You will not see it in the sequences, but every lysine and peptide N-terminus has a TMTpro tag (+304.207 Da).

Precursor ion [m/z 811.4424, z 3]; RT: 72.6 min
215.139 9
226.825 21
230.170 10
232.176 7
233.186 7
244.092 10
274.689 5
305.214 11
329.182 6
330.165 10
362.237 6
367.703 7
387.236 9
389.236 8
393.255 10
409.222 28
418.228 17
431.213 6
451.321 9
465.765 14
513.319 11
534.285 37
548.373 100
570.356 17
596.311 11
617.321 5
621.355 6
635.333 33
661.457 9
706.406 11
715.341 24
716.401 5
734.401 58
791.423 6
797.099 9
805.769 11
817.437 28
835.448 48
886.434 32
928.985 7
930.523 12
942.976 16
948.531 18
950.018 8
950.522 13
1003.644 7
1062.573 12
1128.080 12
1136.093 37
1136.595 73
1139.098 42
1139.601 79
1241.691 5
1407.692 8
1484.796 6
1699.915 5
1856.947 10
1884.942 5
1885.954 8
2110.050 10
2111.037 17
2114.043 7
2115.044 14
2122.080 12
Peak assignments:
* 274.689 = y2^2
* 305.214 = cleaved tag
* 329.182 = int(TLN)
* 362.237 = b1
* 451.321 = y1
* 534.285 = b3
* 548.373 = y2
* 617.321 = b4-18
* 621.355 = y8^2
* 635.333 = b4
* 661.457 = y3
* 706.406 = a5
* 716.401 = b5-18
* 734.401 = b5
* 805.769 = p-17^3
* 817.437 = b6-18
* 835.448 = b6
* 930.523 = b7-18
* 948.531 = b7
* 950.018 = y14^2
* 950.522 = y14^2 iso1
* 1003.644 = y6
* 1062.573 = b8
* 1241.691 = y8
* 1484.796 = y10
* 1856.947 = a15
* 1884.942 = b15
* 1885.954 = b15 iso1
Proposed peptide: GGDTVTLNETDLTQIPK plus a sodium ion in place of a proton (+21.982 Da), site not determined (probable)
Precursor neutral mass: 2431.305 Da

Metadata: For digestion, trypsin was used. What were the spectra measured on? Orbitrap Fusion Lumos.